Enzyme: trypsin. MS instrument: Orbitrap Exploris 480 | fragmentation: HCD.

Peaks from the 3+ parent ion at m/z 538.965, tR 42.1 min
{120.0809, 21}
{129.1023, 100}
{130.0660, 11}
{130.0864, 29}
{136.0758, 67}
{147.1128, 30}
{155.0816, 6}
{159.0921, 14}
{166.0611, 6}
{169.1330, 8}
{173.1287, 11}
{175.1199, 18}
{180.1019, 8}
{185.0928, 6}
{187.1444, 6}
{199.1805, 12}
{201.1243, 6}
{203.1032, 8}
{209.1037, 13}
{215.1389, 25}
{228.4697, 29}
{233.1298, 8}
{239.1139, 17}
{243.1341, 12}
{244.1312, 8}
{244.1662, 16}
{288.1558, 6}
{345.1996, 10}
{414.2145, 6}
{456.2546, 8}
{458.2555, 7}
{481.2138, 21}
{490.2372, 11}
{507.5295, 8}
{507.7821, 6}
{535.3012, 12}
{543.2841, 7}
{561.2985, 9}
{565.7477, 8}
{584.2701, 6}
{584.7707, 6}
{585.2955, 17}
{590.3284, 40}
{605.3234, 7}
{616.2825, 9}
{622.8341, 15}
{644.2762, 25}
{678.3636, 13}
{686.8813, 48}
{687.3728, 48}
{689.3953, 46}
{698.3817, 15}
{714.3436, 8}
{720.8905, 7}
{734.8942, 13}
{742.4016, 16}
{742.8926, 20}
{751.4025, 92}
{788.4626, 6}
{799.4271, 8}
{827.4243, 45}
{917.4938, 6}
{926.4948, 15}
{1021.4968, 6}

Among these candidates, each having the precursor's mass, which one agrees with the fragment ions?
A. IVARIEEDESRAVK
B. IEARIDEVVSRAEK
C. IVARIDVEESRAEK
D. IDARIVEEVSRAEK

Candidate B, IEARIDEVVSRAEK. b and y ions with a match: 6 for A, 13 for B, 4 for C and 8 for D.

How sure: confident
Labelled peaks: 147.1128 y1; 590.3284 y5; 689.3953 y6; 345.1996 y6 2+; 788.4626 y7; 686.8813 y12 2+; 458.2555 y12 3+; 751.4025 y13 2+; 243.1341 b2; 698.3817 b6; 827.4243 b7; 414.2145 b7 2+; 926.4948 b8; 734.8942 b13 2+; 129.1023 y1-H2O; 130.0864 y1-NH3; 130.0660 y2-NH3 2+; 678.3636 y12-NH3 2+; 742.4016 y13-H2O 2+; 742.8926 y13-NH3 2+; 215.1389 a2; 799.4271 a7; 456.2546 int(ARID)